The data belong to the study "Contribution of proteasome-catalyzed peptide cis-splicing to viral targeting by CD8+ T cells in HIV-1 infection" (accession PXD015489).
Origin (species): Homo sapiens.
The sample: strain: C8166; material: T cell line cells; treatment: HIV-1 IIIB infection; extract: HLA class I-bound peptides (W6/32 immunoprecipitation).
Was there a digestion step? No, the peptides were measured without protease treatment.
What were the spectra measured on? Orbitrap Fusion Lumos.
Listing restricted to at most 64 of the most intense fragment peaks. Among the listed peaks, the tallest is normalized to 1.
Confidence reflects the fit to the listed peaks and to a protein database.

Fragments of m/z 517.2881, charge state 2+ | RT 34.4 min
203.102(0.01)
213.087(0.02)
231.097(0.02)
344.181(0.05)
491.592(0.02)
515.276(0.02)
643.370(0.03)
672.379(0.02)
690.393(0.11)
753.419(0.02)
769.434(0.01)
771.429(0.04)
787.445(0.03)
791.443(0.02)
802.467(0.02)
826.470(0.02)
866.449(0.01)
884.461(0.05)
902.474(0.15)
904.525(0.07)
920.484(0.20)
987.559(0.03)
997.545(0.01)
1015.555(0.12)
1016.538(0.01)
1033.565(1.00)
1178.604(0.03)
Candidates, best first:
1. ELRYKPDL (prob. 99%)
Elemental formula: C47H76N12O14 | Calculated mass: 1032.5604 Da | Explained intensity: 70% | Protein: Protein SON (SON, P18583) | Position in protein: 76-83
Fragment annotation:
1033.565  parent
902.474  b(7)
690.393  b(5)
904.525  y(7)
884.461  b(7)-H2O
344.181  y(3)
787.445  b(6)
791.443  y(6)
672.379  b(5)-H2O
769.434  b(6)-H2O